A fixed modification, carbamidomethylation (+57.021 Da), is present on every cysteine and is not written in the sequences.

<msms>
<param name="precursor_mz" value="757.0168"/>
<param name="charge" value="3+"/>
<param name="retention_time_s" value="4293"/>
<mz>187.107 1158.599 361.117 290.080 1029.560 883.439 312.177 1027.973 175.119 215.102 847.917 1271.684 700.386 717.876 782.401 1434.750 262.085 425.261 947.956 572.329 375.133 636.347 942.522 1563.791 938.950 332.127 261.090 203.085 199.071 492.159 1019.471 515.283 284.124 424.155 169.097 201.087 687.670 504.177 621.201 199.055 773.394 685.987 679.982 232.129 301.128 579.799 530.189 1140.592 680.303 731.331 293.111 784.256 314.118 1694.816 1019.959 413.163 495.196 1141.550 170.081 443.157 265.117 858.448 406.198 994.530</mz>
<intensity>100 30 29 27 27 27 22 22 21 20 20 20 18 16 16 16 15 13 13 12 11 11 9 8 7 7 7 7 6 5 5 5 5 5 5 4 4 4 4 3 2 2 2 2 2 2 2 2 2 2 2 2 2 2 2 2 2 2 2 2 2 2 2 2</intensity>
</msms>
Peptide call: DVCEAMEYLESK[GG]QFLHR (secure)
PTMs: a diglycine remnant of ubiquitin on K12
Molecular formula: C97H149N27O32S2
Calculated monoisotopic mass: 2268.0303 Da
Bonds covered: 15 of 16
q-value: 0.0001
Protein's organism: Mus musculus
Order not fixed by the main ion series: D1-V2
Marked peaks: 187.107 = a2, 1158.599 = y8, 361.117 = int CEA, 290.080 = int CE, 1029.560 = y7, 883.439 = y13^2+, 312.177 = y2, 1027.973 = y15^2+, 175.119 = y1, 215.102 = b2, 847.917 = y12^2+, 1271.684 = y9, 700.386 = y5, 717.876 = y10^2+, 782.401 = y11^2+, 1434.750 = y10, 262.085 = int CE-CO, 425.261 = y3, 947.956 = y14^2+, 572.329 = y4, 375.133 = b3, 636.347 = y9^2+, 942.522 = y6, 1563.791 = y11, 938.950 = y14-H2O^2+, 332.127 = int EAM, 261.090 = int ME, 203.085 = int AM, 492.159 = int CEAM, 1019.471 = y15-NH3^2+, 515.283 = y7^2+, 424.155 = int MEY, 201.087 = int EA, 504.177 = b4, 773.394 = y11-H2O^2+, 579.799 = y8^2+, 1140.592 = y8-H2O, 293.111 = int EY, 314.118 = int EAM-H2O, 1694.816 = y12, 265.117 = int EY-CO, 406.198 = int EYL

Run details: The sample analysed here came from Mus musculus. The study profiles protein ubiquitination in mouse macrophages polarized by different stimuli. Macrophages treated with PBS (control), LPS (pro-inflammatory) or IL-4 (alternative stimulation) were subjected to ubiquitin-remnant (K-ε-GG) peptide enrichment and label-free LC-MS/MS, one run per condition. Experimental condition: material: macrophages; treatment: vehicle (PBS); extract: K-ε-GG ubiquitin remnant peptide enrichment. The digesting enzyme was trypsin. The measurements used Q Exactive as the mass spectrometer and HCD for fragmentation.